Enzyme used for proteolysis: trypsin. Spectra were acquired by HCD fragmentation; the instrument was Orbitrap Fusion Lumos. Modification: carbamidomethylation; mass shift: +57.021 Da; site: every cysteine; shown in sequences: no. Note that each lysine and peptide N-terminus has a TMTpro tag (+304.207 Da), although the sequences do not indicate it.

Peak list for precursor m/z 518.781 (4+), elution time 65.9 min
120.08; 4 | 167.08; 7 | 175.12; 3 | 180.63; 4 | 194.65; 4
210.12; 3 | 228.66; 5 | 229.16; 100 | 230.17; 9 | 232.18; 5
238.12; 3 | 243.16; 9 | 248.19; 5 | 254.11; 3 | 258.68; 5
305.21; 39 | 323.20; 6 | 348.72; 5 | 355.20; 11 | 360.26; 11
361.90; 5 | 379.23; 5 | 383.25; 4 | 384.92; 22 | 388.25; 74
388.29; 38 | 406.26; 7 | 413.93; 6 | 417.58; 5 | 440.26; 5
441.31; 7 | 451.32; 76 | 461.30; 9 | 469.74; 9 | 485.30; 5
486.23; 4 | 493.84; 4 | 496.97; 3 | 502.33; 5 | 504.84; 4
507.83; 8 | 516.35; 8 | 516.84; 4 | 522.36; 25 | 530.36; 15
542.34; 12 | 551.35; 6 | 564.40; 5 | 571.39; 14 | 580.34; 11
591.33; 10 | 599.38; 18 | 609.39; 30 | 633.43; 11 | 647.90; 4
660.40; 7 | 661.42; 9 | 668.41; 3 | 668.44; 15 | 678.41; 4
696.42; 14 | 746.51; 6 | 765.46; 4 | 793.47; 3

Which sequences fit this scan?
T[Phospho]PPKS[Phospho]PSSAK [near certain]

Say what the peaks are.
y1 451.32, tag ion 305.21, y3 609.39, y2 522.36, y4 696.42, b5-H3PO4²⁺ 591.33, b4-H3PO4²⁺ 507.83, b2-H3PO4 485.30, b1 486.23, y4-H2O 678.41, y7-H3PO4²⁺ 647.90, y5 793.47

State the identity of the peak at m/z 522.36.
For m/z 522.36, the assignment is y2: the last 2 residues (AK), charge 1+.